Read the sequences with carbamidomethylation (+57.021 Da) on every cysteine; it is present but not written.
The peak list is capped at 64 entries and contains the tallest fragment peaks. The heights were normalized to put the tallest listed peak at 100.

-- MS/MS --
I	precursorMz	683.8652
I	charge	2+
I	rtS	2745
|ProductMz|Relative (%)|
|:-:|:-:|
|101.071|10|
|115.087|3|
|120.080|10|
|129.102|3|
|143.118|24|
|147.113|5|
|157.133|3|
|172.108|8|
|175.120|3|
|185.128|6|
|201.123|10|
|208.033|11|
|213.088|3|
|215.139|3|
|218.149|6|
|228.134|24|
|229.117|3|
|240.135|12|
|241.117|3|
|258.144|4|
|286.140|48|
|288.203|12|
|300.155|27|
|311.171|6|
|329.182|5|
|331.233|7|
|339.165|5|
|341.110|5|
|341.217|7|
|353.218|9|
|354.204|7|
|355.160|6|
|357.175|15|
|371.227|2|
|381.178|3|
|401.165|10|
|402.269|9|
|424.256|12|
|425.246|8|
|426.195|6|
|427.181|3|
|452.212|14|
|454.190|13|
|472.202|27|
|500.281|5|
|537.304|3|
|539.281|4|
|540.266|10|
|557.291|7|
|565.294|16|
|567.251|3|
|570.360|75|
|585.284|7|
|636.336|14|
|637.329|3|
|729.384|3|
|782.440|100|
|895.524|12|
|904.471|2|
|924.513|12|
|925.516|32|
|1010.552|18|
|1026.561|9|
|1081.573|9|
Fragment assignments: 147.113 is y1 +K; 218.149 is y2 +A; 331.233 is y3 +L; 402.269 is y4 +A; 570.360 is y6 +PA; 782.440 is y8 +PD; 895.524 is y9 +I; 1010.552 is y10 +D; 286.140 is b3 +GDL; 357.175 is b4 +A; 472.202 is b5 +D; 585.284 is b6 +I; 129.102 is y1-H2O; 201.123 is y2-NH3; 339.165 is b4-H2O; 454.190 is b5-H2O; 258.144 is a3; 329.182 is a4; 557.291 is a6; 157.133 is int. LA-CO; 185.128 is int. LA; 213.088 is int. PD; 229.117 is int. DL; 240.135 is int. PAA; 300.155 is int. DLA; 353.218 is int. PAAL; 355.160 is int. DPAA; 381.178 is int. PDPA; 424.256 is int. PAALA; 452.212 is int. PDPAA; 565.294 is int. PDPAAL
Top hit: GDLADIPDPAALAK 0.99
Calculated monoisotopic mass: 1365.7140 Da
Precursor mass error: +1.4 ppm
Explained intensity: 64%
Cleavages seen: 9 of 13

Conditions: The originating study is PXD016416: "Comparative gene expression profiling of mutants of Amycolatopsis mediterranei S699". The sample is from Amycolatopsis mediterranei S699. Digested with trypsin. The instrument in this experiment was Q Exactive.